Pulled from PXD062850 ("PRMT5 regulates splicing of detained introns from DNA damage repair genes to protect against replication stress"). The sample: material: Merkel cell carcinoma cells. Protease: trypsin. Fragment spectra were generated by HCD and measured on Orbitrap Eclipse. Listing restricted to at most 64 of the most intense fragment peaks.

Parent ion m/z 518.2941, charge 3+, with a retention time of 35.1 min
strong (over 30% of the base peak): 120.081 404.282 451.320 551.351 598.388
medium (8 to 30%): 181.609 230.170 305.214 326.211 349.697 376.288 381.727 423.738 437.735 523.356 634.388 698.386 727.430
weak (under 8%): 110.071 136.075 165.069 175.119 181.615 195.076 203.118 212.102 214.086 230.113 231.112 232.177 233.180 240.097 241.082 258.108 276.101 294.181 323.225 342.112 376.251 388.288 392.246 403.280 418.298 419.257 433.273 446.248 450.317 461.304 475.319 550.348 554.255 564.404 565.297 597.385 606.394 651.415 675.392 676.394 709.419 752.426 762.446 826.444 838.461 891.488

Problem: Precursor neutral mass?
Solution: With 1.00728 as the proton mass, (m/z − 1.00728) × 3 = 1551.860 Da.

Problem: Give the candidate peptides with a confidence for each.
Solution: [TMTpro]-VFM[Oxidation]QEFK[TMTpro]
Probability: 99%

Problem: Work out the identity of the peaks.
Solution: 120.081 imm. F, 230.113 internal-QE-CO, 240.097 internal-QE-H2O, 258.108 internal-QE, 276.101 internal-M[Oxidation]Q, 305.214 cleaved tag, 376.288 a1+, 404.282 b1+, 451.320 y1+, 523.356 a2+, 551.351 b2+, 598.388 y2+, 634.388 b3-CH4SO+, 698.386 b3+, 709.419 y3-H2O+, 727.430 y3+, 762.446 b4-CH4SO+, 826.444 b4+, 838.461 y4-NH3+, 891.488 b5-CH4SO+